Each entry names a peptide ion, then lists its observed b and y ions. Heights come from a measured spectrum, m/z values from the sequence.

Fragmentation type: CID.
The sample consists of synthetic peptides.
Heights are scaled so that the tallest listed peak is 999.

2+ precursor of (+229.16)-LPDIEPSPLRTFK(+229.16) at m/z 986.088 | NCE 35
343.254;300 "b_1"
376.276;190 "y_1"
440.307;10 "b_2"
495.819;10 "y_6^2"
523.344;30 "y_2"
555.334;649 "b_3"
587.861;330 "y_8^2"
624.392;50 "y_3"
652.382;30 "y_9^2"
668.418;130 "b_4"
674.395;40 "b_10^2"
708.924;869 "y_10^2"
724.919;20 "b_11^2"
766.438;20 "y_11^2"
780.493;30 "y_4"
797.461;589 "b_5"
798.453;170 "b_12^2"
814.964;569 "y_12^2"
894.513;10 "b_6"
990.630;40 "y_6"
1077.662;30 "y_7"
1174.715;899 "y_8"
1191.682;20 "b_9"
1303.757;160 "y_9"
1347.783;30 "b_10"
1416.841;789 "y_10"
1448.831;10 "b_11"
1531.868;30 "y_11"
1595.899;90 "b_12"
1628.921;999 "y_12"

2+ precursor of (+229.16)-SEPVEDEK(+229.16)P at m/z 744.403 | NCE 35
317.202;80 "b_1"
446.245;320 "b_2"
473.328;170 "y_2"
543.298;20 "b_3"
602.371;360 "y_3"
642.366;50 "b_4"
686.872;999 "b_8^2"
717.398;90 "y_4"
771.409;80 "b_5"
846.441;50 "y_5"
886.436;450 "b_6"
945.509;30 "y_6"
1015.478;140 "b_7"
1042.562;300 "y_7"
1171.604;30 "y_8"

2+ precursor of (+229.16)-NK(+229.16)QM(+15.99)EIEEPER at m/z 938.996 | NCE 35
344.213;47 "b_1"
401.214;940 "y_3"
530.257;999 "y_4"
553.307;35 "b_5^2"
609.849;12 "b_6^2"
659.299;176 "y_5"
674.371;47 "b_7^2"
701.471;129 "b_2"
738.892;176 "b_8^2"
767.393;94 "y_10^2"
772.384;552 "y_6"
787.418;12 "b_9^2"
829.530;400 "b_3"
851.940;259 "b_10^2"
901.426;165 "y_7"
976.565;71 "b_4"
1048.462;59 "y_8"
1105.608;294 "b_5"
1176.520;59 "y_9"
1218.692;118 "b_6"
1347.734;846 "b_7"
1476.777;752 "b_8"
1533.778;71 "y_10"
1702.872;306 "b_10"

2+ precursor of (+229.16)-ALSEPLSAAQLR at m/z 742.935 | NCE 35
288.203;10 "y_2"
301.207;240 "b_1"
414.291;220 "b_2"
416.262;10 "y_3"
487.299;30 "y_4"
501.323;170 "b_3"
558.336;40 "y_5"
630.366;729 "b_4"
645.368;70 "y_6"
727.419;90 "b_5"
758.452;30 "y_7"
840.503;130 "b_6"
855.505;999 "y_8"
927.535;70 "b_7"
984.547;200 "y_9"
998.572;90 "b_8"
1069.609;110 "b_9"
1071.579;410 "y_10"
1184.663;310 "y_11"
1197.668;120 "b_10"
1310.752;100 "b_11"

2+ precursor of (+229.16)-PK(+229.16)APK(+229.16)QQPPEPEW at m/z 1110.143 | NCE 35
431.193;40 "y_3"
657.288;20 "y_5"
669.447;60 "b_6^2"
684.481;100 "b_2"
733.477;390 "b_7^2"
754.341;500 "y_6"
755.518;250 "b_3"
768.406;10 "y_11^2"
782.003;50 "b_8^2"
830.529;10 "b_9^2"
882.399;10 "y_7"
895.051;999 "b_10^2"
943.577;30 "b_11^2"
1008.098;400 "b_12^2"
1010.458;10 "y_8"
1209.829;50 "b_5"
1337.887;140 "b_6"
1464.768;140 "y_10"
1465.946;599 "b_7"
1535.806;40 "y_11"
1789.094;20 "b_10"

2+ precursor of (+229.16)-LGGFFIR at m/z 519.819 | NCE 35
175.119;280 "y_1"
288.203;30 "y_2"
343.254;150 "b_1"
400.276;60 "b_2"
435.271;30 "y_3"
457.297;70 "b_3"
582.340;20 "y_4"
604.366;430 "b_4"
639.361;60 "y_5"
696.383;509 "y_6"
751.434;999 "b_5"
864.518;490 "b_6"

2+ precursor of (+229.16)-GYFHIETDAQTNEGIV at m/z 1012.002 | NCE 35
450.255;20 "b_2"
531.277;10 "y_5"
596.795;30 "b_8^2"
597.323;50 "b_3"
632.325;50 "y_6"
696.343;150 "b_10^2"
713.844;20 "y_13^2"
734.382;100 "b_4"
746.867;70 "b_11^2"
760.384;20 "y_7"
803.889;180 "b_12^2"
831.421;20 "y_8"
847.466;180 "b_5"
868.410;460 "b_13^2"
896.921;999 "b_14^2"
946.448;30 "y_9"
953.463;789 "b_15^2"
976.509;120 "b_6"
1077.557;40 "b_7"
1176.538;10 "y_11"
1192.584;160 "b_8"
1263.621;100 "b_9"
1391.679;110 "b_10"
1426.681;20 "y_13"
1492.727;40 "b_11"

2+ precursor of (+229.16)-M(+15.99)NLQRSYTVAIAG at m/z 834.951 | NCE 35
569.797;10 "b_7^2"
604.333;10 "b_3"
620.321;60 "b_8^2"
669.856;230 "b_9^2"
705.374;999 "b_10^2"
732.391;20 "b_4"
761.916;939 "b_11^2"
781.409;30 "y_8"
797.435;569 "b_12^2"
937.510;10 "y_9"
1065.569;10 "y_10"
1138.588;20 "b_7"
1178.653;10 "y_11"
1239.635;10 "b_8"
1292.696;20 "y_12"
1338.704;30 "b_9"
1409.741;30 "b_10"

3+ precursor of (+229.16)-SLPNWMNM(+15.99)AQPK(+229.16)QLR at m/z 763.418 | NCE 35
430.286;333 "b_2"
731.397;999 "y_10^2"
870.572;666 "y_5"
929.984;666 "y_13^2"
1057.568;333 "b_14^2"

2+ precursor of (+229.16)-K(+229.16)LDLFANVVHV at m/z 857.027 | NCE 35
255.145;70 "y_2"
354.214;40 "y_3"
453.282;20 "y_4"
538.349;30 "b_5^2"
567.325;20 "y_5"
573.868;60 "b_6^2"
587.428;50 "b_1"
630.889;440 "b_7^2"
638.362;30 "y_6"
680.424;899 "b_8^2"
700.512;30 "b_2"
729.958;999 "b_9^2"
785.430;40 "y_7"
798.487;719 "b_10^2"
815.539;260 "b_3"
898.515;100 "y_8"
928.623;30 "b_4"
1013.541;20 "y_9"
1075.692;60 "b_5"
1126.625;20 "y_10"
1146.729;60 "b_6"
1260.772;70 "b_7"
1359.840;180 "b_8"
1458.908;509 "b_9"

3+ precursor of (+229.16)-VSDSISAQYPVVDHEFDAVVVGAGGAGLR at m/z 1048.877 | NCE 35
329.239;28 "b_1"
416.262;83 "y_4"
473.283;83 "y_5"
513.806;28 "y_12^2"
530.305;166 "y_6"
531.298;250 "b_3"
571.320;55 "y_13^2"
601.342;83 "y_7"
618.330;83 "b_4"
658.363;361 "y_8"
709.375;111 "y_15^2"
731.414;111 "b_5"
757.432;361 "y_9"
777.905;194 "y_16^2"
818.446;139 "b_6"
835.418;28 "y_17^2"
856.500;416 "y_10"
864.444;222 "b_14^2"
884.952;111 "y_18^2"
889.483;278 "b_7"
928.965;500 "b_15^2"
934.487;166 "y_19^2"
955.568;278 "y_11"
983.013;472 "y_20^2"
1002.499;278 "b_16^2"
1017.541;999 "b_8"
1026.605;916 "y_12"
1060.013;278 "b_17^2"
1064.545;111 "y_21^2"
1095.531;166 "b_18^2"
1128.574;83 "y_22^2"
1141.632;305 "y_13"
1145.065;583 "b_19^2"
1164.093;222 "y_23^2"
1180.605;500 "b_9"
1194.600;444 "b_20^2"
1207.609;83 "y_24^2"
1244.134;222 "b_21^2"
1264.151;83 "y_25^2"
1272.645;194 "b_22^2"
1277.657;83 "b_10"
1288.701;333 "y_14"
1308.163;416 "b_23^2"
1336.674;55 "b_24^2"
1365.185;55 "b_25^2"
1376.726;139 "b_11"
1400.703;55 "b_26^2"
1408.696;111 "y_28^2"
1417.743;194 "y_15"
1429.214;55 "b_27^2"
1475.794;111 "b_12"
1485.756;111 "b_28^2"
1554.802;166 "y_16"
1590.821;194 "b_13"
1669.829;111 "y_17"
1768.898;55 "y_18"
1965.019;55 "y_20"

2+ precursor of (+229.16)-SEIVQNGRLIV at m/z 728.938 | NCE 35
231.170;10 "y_2"
317.202;60 "b_1"
400.243;30 "y_7^2"
446.245;200 "b_2"
500.355;20 "y_4"
557.377;619 "y_5"
559.329;220 "b_3"
570.840;90 "y_10^2"
613.856;390 "b_9^2"
658.397;290 "b_4"
670.398;999 "b_10^2"
671.420;290 "y_6"
786.456;140 "b_5"
799.478;120 "y_7"
898.547;140 "y_8"
900.499;90 "b_6"
957.520;30 "b_7"
1011.631;160 "y_9"
1140.674;60 "y_10"
1226.705;20 "b_9"

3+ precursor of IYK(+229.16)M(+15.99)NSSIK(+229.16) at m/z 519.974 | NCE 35
245.184;22 "y_2^2"
277.155;87 "b_2"
288.700;11 "y_3^2"
317.710;87 "b_3^2"
332.216;22 "y_4^2"
376.276;999 "y_1"
389.237;22 "y_5^2"
391.228;293 "b_4^2"
448.249;239 "b_5^2"
462.755;727 "y_6^2"
489.360;760 "y_2"
491.765;662 "b_6^2"
535.281;119 "b_7^2"
576.392;956 "y_3"
591.823;228 "b_8^2"
634.413;195 "b_3"
641.384;717 "y_7^2"
663.424;402 "y_4"
722.915;65 "y_8^2"
777.467;130 "y_5"
781.448;54 "b_4"

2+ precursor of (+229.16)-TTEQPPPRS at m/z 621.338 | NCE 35
331.218;109 "b_1"
359.204;31 "y_3"
432.266;94 "b_2"
456.257;109 "y_4"
553.309;702 "y_5"
561.308;624 "b_3"
568.817;812 "b_8^2"
681.368;234 "y_6"
689.367;999 "b_4"
786.419;109 "b_5"
810.410;109 "y_7"
911.458;219 "y_8"
980.525;16 "b_7"